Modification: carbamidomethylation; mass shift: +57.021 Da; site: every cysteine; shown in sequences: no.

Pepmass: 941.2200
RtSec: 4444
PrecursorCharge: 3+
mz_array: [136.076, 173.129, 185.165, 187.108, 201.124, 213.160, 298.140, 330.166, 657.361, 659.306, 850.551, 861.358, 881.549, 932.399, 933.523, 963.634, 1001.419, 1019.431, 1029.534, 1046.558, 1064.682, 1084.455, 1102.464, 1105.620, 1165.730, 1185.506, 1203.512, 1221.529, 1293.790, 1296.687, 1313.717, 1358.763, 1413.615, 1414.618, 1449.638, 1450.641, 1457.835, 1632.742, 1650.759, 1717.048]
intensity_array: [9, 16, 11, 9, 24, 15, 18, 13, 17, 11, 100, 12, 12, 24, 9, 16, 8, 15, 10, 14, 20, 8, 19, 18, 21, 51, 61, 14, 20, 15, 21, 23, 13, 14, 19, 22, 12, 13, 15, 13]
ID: VIIAGAGMAAHLPGVVAGATTLPVIGVPIR (prob. 90%)
PTMs: none | Formula: C129H221N35O33S | Theoretical neutral mass: 2820.6412 Da | Mass error: -1.1 ppm | Share of listed intensity explained: 35% | Precursor neutral mass: 2820.638 Da | Order taken from the database: V1-I2, I3-L12, P13-V15, G18-A19, P23-R30
Fragment ions: 850.551 (y(8)); 963.634 (y(9)); 1064.682 (y(10)); 1165.730 (y(11)); 1293.790 (y(13)); 1717.048 (y(18)); 213.160 (b(2)); 1105.620 (b(12)); 1358.763 (b(15)); 1457.835 (b(16)); 185.165 (a(2))

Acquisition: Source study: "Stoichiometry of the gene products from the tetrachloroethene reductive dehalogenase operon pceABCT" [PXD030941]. The digestion used trypsin. Data acquired on Orbitrap Exploris 480.